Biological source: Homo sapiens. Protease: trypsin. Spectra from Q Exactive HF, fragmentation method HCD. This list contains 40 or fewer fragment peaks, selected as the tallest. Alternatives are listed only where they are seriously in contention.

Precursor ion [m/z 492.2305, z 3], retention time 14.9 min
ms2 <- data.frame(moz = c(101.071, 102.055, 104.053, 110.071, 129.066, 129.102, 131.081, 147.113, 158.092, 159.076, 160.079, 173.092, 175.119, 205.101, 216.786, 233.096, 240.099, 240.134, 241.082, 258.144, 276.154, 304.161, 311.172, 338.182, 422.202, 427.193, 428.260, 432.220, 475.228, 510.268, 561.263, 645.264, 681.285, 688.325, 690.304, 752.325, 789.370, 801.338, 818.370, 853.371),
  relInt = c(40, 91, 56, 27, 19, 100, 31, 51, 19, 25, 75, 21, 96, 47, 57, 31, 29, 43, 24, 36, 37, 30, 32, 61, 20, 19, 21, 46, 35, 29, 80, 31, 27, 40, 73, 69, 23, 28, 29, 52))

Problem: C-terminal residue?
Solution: That is arginine (R).

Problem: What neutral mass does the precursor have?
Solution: Evaluating 3 × (m/z − 1.00728) gives 1473.670 Da.

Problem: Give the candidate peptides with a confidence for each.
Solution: EKAQAEQEEQER 0.99

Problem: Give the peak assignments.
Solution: immonium Q 101.071, a1 102.055, y1-NH3 158.092, y1 175.119, b2-H2O 240.134, b2 258.144, y2 304.161, b3-H2O 311.172, y3 432.220, b5-H2O 510.268, y4 561.263, y5 690.304, y6-NH3 801.338, y6 818.370

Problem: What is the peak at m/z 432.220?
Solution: m/z 432.220 corresponds to y3, i.e. the last 3 residues (QER), charge 1+.

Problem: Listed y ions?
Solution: y1, y2, y3, y4, y5 and y6.

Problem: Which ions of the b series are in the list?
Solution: b2.

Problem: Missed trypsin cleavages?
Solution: 1 missed, following K2.